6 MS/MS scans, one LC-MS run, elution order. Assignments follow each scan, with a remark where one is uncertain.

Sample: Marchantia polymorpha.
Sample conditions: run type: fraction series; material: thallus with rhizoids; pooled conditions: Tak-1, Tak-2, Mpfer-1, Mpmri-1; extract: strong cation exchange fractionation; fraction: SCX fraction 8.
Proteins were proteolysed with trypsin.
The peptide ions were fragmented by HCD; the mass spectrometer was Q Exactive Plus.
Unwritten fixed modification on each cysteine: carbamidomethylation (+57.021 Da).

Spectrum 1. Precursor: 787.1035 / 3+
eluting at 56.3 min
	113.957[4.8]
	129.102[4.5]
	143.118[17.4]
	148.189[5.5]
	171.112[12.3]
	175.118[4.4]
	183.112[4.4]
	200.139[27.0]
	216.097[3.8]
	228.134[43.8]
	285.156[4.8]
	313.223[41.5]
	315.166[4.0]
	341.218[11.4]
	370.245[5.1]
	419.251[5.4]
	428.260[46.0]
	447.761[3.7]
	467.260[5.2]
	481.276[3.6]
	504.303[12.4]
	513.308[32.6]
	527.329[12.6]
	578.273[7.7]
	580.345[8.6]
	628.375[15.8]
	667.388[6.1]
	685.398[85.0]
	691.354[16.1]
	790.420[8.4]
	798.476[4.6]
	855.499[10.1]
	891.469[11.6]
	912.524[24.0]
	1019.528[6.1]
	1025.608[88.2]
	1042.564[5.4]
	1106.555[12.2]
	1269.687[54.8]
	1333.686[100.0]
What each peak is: 183.112 [y3^2 +AFK], 341.218 [b4], 129.102 [y1-18], 313.223 [a4]
Best match: AAVVGGNVLTSQRVTDVVLN(deam)AFK [25%]; or AAVVGGN(deam)VLTSQRVTDVVLNAFK [20%]; or AAVVGGNVLTSQ(deam)RVTDVVLNAFK [5%]
Precursor neutral mass: 2358.289 Da

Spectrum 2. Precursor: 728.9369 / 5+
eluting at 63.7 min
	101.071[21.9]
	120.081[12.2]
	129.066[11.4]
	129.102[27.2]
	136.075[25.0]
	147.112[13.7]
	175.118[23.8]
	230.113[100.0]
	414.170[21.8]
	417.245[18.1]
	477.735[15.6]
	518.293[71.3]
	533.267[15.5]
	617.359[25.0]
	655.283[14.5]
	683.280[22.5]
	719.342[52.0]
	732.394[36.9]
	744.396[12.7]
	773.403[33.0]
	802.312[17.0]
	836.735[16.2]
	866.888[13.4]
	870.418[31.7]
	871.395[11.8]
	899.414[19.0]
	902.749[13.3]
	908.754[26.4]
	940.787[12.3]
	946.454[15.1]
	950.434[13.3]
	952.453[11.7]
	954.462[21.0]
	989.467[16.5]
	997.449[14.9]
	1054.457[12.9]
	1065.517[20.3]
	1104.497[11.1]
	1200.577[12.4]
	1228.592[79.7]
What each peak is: 175.118 [y1 +R], 417.245 [y3 +IE], 518.293 [y4 +T], 617.359 [y5 +V], 732.394 [y6 +D], 1104.497 [y9 +DEQ], 989.467 [y26^3], 414.170 [b4], 802.312 [b7 +MEQ], 101.071 [imm(Q)]
Best match: NGNQMEQLDTSSSVHHN(deam)GLKEEVDEQDVTIER with an M+1 precursor [80%]; or NGNQMEQLDTSSSVHHNGLKEEVDEQDVTIER with an M+2 precursor [5%]
A deamidated peptide is hard to tell from a heavier isotope of the unmodified one.
Precursor neutral mass: 3639.648 Da (M+1 peak)

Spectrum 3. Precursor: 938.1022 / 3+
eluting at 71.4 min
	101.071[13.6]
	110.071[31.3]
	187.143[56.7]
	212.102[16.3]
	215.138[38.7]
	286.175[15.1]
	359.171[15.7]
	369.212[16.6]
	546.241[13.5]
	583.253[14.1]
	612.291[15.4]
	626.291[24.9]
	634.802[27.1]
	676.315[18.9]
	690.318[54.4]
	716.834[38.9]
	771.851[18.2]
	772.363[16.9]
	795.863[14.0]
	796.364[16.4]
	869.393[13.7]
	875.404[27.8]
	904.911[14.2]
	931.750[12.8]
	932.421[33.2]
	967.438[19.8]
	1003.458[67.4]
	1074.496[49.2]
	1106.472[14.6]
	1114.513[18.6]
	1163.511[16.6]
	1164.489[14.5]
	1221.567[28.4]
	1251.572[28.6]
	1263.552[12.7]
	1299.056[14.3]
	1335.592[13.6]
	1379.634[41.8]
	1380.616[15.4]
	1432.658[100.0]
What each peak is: 546.241 [y5], 875.404 [y8 +SIE], 1003.458 [y10 +GA], 1074.496 [y11 +A], 1221.567 [y12 +F], 1335.592 [y13 +N], 1432.658 [y14 +P], 716.834 [y14^2], 1106.472 [y20^2], 1163.511 [y21^2 +N], 1263.552 [y23^2 +TV], 215.138 [b2 +TL], 286.175 [b3 +A], 967.438 [b9], 1114.513 [b10 +F], 1251.572 [b11 +H], 626.291 [b11^2], 1379.634 [b12 +Q], 690.318 [b12^2], 795.863 [b14^2 +PN], 869.393 [b15^2 +F], 904.911 [b16^2 +A], 771.851 [y15-18^2], 772.363 [y15-17^2], 369.212 [b4-18], 187.143 [a2], 931.750 [p-18^3], 212.102 [PN internal], 359.171 [PNF internal], 101.071 [imm(Q)], 110.071 [imm(H)], 796.364 [b14^2 isotope]
Best match: TLATVNHDDFHQPNFAGASIECGGPR with an M+1 precursor [99%]
Modifications: only the fixed ones
Matched intensity: 85%
Cleavages seen: 14 of 25
Precursor neutral mass: 2811.285 Da (M+1 peak)

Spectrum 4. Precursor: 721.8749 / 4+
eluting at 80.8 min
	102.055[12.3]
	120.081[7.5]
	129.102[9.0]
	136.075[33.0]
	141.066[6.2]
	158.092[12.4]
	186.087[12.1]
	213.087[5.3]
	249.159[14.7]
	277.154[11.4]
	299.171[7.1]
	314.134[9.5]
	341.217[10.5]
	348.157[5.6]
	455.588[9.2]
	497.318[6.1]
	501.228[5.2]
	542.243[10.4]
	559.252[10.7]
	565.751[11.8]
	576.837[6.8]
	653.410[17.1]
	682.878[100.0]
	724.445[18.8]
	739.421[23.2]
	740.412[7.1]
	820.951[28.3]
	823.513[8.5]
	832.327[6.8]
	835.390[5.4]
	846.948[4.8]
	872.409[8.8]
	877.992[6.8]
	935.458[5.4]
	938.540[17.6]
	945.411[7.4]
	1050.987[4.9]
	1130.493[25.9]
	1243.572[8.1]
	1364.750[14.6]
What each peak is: 341.217 [y3 +PPK], 497.318 [y4 +R], 653.410 [y6 +GV], 724.445 [y7 +A], 823.513 [y8 +V], 938.540 [y9 +D], 576.837 [y11^2 +TI], 1364.750 [y13 +PD], 682.878 [y13^2], 455.588 [y13^3], 739.421 [y14^2 +L], 820.951 [y15^2 +Y], 186.087 [b2 +NA], 299.171 [b3 +L], 872.409 [b8], 501.228 [b9^2 +E], 1130.493 [b10 +E], 565.751 [b10^2], 1243.572 [b11 +I], 129.102 [y1-18], 158.092 [a2], 213.087 [PD internal], 249.159 [IY-28 internal], 277.154 [IY internal], 314.134 [PDT internal], 542.243 [PDTID internal], 102.055 [imm(E)], 136.075 [imm(Y)]
Best match: NALKNESDEEIYLPDTIDVAGVRPPK with an M+1 precursor [99%]
Modifications: none
Matched intensity: 85%
Cleavages seen: 15 of 25
Precursor neutral mass: 2883.470 Da (M+1 peak)

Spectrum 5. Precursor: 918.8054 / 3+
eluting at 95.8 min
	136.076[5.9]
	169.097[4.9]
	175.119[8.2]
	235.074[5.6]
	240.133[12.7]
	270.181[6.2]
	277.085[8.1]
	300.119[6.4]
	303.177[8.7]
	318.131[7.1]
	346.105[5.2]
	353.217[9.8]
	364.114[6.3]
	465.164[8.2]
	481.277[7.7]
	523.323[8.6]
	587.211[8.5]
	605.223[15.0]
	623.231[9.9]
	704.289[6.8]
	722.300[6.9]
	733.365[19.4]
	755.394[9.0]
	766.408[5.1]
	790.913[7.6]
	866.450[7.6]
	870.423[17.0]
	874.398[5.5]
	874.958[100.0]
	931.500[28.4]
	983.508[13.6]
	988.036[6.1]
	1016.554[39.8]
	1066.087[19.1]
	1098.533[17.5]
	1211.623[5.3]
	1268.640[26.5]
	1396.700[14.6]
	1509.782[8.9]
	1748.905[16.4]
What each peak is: 175.119 [y1 +R], 303.177 [y3 +GA], 733.365 [y7], 870.423 [y8 +H], 983.508 [y9 +I], 1098.533 [y10 +D], 1211.623 [y11 +I], 1268.640 [y12 +G], 1396.700 [y13 +Q], 1509.782 [y14 +L], 755.394 [y14^2], 790.913 [y15^2 +A], 1748.905 [y17 +PA], 874.958 [y17^2], 931.500 [y18^2 +L], 988.036 [y19^2 +L], 1016.554 [y20^2 +G], 1066.087 [y21^2 +V], 318.131 [b3 +TSE], 465.164 [b4 +M(ox)], 623.231 [b6 +SA], 722.300 [b7 +V], 866.450 [y17-17^2], 300.119 [b3-18], 605.223 [b6-18], 704.289 [b7-18], 874.398 [b9-18], 169.097 [PA internal], 235.074 [M(ox)S internal], 240.133 [PAA internal], 270.181 [VGL internal], 277.085 [EM(ox) internal], 346.105 [SEM(ox)-18 internal], 353.217 [LPAA internal], 364.114 [SEM(ox) internal], 481.277 [PAALQ internal]
Best match: TSEM(ox)SAVGLLPAALQGIDIHGMLEGAR with an M+1 precursor [99%]
Modifications: oxidation on M4
Matched intensity: 95%
Cleavages seen: 18 of 26
Precursor neutral mass: 2753.394 Da (M+1 peak)

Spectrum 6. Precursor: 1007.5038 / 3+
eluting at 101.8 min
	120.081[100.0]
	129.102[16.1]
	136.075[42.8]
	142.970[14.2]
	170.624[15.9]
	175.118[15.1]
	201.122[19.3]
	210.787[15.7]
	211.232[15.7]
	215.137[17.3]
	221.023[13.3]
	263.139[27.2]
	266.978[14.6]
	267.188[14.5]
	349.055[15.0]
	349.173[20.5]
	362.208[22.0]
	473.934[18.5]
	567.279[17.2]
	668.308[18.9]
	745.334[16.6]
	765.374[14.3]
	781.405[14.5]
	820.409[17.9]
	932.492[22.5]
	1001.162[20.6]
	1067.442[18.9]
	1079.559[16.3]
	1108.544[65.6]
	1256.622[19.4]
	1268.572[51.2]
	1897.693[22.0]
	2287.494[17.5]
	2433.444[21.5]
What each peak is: 349.173 [y3 +SDK], 567.279 [y5 +AF], 781.405 [y7 +IT], 1108.544 [y10 +PTE], 1268.572 [y11 +C], 263.139 [b2 +YV], 362.208 [b3 +V], 932.492 [b7], 129.102 [y1-18], 1001.162 [p-18^3], 215.137 [IT internal], 120.081 [imm(F)], 136.075 [imm(Y)]
Best match: YVVLFFYPLDFTFVCPTEITAFSDK with an M+1 precursor [90%]
Modifications: only the fixed ones
Matched intensity: 55%
Cleavages seen: 8 of 24
Precursor neutral mass: 3019.490 Da (M+1 peak)